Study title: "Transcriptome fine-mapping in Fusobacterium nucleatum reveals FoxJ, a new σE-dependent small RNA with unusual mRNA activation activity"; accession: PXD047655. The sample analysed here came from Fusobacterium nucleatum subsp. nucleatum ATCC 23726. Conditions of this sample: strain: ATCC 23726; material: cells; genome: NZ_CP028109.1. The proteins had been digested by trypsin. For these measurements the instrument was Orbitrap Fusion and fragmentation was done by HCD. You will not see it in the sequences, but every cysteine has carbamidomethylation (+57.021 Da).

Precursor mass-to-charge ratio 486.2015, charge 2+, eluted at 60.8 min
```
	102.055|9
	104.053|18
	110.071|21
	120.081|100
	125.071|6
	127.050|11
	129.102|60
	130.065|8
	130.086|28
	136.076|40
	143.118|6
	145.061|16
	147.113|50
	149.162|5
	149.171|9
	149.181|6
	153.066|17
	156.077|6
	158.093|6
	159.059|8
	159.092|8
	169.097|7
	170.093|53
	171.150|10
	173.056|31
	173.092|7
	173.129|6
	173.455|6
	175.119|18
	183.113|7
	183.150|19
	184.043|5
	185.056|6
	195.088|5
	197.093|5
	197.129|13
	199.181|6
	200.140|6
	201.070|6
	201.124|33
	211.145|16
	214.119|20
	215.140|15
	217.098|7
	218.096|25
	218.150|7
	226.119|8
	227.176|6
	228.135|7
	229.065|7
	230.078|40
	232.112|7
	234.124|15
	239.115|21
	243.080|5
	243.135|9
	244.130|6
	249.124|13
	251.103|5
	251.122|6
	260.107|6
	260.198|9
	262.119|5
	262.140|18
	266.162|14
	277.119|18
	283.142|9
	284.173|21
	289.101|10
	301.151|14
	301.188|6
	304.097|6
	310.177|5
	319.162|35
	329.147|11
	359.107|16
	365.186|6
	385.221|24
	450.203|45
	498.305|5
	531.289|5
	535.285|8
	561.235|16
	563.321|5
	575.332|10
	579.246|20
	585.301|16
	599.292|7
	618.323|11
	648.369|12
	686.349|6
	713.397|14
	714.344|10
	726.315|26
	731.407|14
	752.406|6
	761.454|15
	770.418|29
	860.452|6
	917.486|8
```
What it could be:
1) NMFEMGDK (prob. 99%)
Elemental formula: C40H62N10O14S2; Monoisotopic mass: 970.3888 Da; Error: -0.4 ppm; Share of listed intensity explained: 33%; Bond coverage: 6 of 7; From protein: Orotidine 5'-phosphate decarboxylase (pyrF, Q8RG83); Protein's organism: Fusobacterium nucleatum; Measured neutral mass: 970.388 Da; Residues the ladder does not order: N1-M2
Fragment assignments: 147.113: y1; 262.140: y2; 319.162: y3; 450.203: y4; 579.246: y5; 726.315: y6; 129.102: y1-H2O; 130.086: y1-NH3; 244.130: y2-H2O; 301.151: y3-H2O; 561.235: y5-H2O; 229.065: b2-NH3; 218.096: a2; 304.097: int. MGD; 102.055: imm. E; 104.053: imm. M; 120.081: imm. F